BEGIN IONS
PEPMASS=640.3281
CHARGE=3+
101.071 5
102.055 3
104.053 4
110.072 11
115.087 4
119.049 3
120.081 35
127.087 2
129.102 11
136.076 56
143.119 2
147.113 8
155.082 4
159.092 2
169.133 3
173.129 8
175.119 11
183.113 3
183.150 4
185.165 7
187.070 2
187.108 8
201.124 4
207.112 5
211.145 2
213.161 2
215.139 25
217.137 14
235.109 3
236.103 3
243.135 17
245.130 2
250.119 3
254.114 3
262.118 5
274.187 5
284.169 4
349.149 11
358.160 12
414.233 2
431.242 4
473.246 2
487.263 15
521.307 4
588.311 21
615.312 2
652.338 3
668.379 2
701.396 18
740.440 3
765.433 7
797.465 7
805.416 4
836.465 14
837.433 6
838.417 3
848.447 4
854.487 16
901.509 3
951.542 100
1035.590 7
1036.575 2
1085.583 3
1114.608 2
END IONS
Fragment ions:
m/z 147.113: y1+ +K
m/z 284.169: y2+ +H
m/z 431.242: y3+ +F
m/z 740.440: y6+ +PVL
m/z 797.465: y7+ +G
m/z 854.487: y8+ +G
m/z 951.542: y9+ +P
m/z 1114.608: y10+ +Y
m/z 243.135: b2+ +LE
m/z 358.160: b3+ +D
m/z 129.102: y1-H2O+
m/z 215.139: a2+
m/z 127.087: int(PG-CO)
m/z 155.082: int(PG)
m/z 185.165: int(VL-CO)
m/z 187.108: int(VS)
m/z 207.112: int(SF-CO)
m/z 213.161: int(VL)
m/z 235.109: int(SF)
m/z 262.118: int(FN)
m/z 349.149: int(SFN)
m/z 521.307: int(PGGPVL)
m/z 102.055: imm E
m/z 110.072: imm H
m/z 120.081: imm F
m/z 136.076: imm Y
Putative IDs:
1. LEDVSFNYPGGPVLFHK: 0.99
Modified residues: none
Molecular formula: C91H131N21O25
Calculated monoisotopic mass: 1917.9625 Da
Explained intensity: 64%
Bonds covered: 10 of 16
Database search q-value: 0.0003
Source protein: ATP-binding cassette protein, putative (Tb10.329.0040, Q389P2)
Location: 397-413
Taxon: Trypanosoma brucei

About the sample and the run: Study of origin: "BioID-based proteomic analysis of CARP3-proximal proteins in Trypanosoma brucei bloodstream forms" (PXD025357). Sample species: Trypanosoma brucei. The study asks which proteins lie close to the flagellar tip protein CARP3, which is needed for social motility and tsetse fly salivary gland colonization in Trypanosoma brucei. The enzyme used for digestion was trypsin. The mass spectrometer used for acquisition was Q Exactive. Fragment m/z values are singly charged equivalents where a charge could be assigned, and as recorded otherwise.